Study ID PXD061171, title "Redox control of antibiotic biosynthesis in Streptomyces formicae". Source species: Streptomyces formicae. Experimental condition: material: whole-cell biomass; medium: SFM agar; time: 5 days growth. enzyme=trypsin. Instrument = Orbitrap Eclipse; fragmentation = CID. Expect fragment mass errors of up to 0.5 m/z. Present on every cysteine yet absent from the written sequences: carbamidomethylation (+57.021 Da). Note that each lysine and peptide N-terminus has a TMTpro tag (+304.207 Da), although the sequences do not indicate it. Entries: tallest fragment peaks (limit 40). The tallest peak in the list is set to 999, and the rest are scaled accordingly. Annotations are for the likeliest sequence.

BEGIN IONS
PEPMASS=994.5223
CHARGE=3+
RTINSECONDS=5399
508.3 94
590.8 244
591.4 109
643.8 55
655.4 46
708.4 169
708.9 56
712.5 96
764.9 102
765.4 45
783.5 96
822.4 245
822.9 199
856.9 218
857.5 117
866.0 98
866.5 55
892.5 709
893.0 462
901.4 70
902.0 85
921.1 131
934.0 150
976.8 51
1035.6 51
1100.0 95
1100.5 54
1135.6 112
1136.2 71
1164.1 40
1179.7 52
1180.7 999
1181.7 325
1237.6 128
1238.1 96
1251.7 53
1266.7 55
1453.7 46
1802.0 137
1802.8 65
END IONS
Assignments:
- y2, 508.3
- y9++, 590.8
- b9++, 643.8
- y3, 655.4
- b10++, 708.4
- y4, 712.5
- b11++, 764.9
- y5, 783.5
- b12++, 822.4
- b13-H2O++, 856.9
- b13++, 866.0
- b14-H2O++, 892.5
- b14++, 902.0
- b17++, 1035.6
- b18++, 1100.0
- b19++, 1135.6
- b20++, 1164.1
- y9, 1180.7
- y9 iso1, 1181.7
- b21++, 1237.6
- y10, 1251.7
- y12, 1453.7
- b14, 1802.0
- b14 iso1, 1802.8
Top hit: HLGDAFEVIELDSAPGNEAGFGK
ID confidence: 99%
Runners-up: none
PTMs: only the fixed ones | Elemental formula: C121[13C]14H207N29[15N]4O42 | Calculated mass: 2980.5427 Da | Cleavages seen: 11 of 22 | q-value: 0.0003 | Protein match: Dienelactone hydrolase family protein (KY5_6359, A0A291QIM3)